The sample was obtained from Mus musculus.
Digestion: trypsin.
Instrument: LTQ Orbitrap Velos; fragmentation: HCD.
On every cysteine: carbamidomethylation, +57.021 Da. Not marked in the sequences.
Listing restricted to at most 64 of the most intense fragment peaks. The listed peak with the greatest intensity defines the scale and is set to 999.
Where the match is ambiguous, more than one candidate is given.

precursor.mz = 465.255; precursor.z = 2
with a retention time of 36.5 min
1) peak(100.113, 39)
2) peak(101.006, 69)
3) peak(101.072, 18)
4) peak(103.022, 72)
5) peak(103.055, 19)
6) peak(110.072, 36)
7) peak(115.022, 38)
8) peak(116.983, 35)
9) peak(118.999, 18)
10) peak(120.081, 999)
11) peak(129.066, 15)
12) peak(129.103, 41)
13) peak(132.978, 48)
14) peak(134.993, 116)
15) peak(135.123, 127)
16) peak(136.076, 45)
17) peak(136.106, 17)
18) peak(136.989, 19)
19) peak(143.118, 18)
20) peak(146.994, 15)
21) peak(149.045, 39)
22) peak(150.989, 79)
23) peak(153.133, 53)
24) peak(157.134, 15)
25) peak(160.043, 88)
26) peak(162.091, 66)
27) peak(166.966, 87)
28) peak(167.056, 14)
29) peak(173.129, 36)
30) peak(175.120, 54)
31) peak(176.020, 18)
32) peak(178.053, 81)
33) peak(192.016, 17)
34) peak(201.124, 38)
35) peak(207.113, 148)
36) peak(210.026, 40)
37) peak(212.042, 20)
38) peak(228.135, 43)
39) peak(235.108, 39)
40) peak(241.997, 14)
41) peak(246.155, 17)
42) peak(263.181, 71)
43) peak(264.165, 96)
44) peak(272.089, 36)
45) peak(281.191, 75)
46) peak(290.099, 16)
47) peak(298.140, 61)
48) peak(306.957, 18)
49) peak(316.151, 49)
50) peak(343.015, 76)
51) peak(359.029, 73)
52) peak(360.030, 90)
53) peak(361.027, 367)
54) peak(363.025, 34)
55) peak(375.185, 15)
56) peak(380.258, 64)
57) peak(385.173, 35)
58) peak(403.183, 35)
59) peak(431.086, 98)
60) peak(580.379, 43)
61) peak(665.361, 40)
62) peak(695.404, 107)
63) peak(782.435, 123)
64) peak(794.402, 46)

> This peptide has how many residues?
Its length is 8 residues.

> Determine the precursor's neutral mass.
928.495 Da, i.e. (m/z − 1.00728) × 2.

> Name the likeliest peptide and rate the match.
{"FSDSLVQK(+6)": 0.99}

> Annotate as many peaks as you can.
imm(Q) = 101.072, imm(F) = 120.081, y1-H2O+ = 135.123, y1-NH3+ = 136.106, y1+ = 153.133, a2+ = 207.113, b2+ = 235.108, y2-H2O+ = 263.181, y2-NH3+ = 264.165, int(SDS-H2O) = 272.089, y2+ = 281.191, int(SDS) = 290.099, int(DSL-H2O) = 298.140, int(DSL) = 316.151, y3+ = 380.258, int(SDSL) = 403.183, y5+ = 580.379, y6+ = 695.404, y7+ = 782.435

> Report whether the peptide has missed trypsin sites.
It has none.

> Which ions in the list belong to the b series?
b2.

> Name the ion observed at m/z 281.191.
m/z 281.191 is due to y2+, that is, the last 2 residues (QK), charge 1+.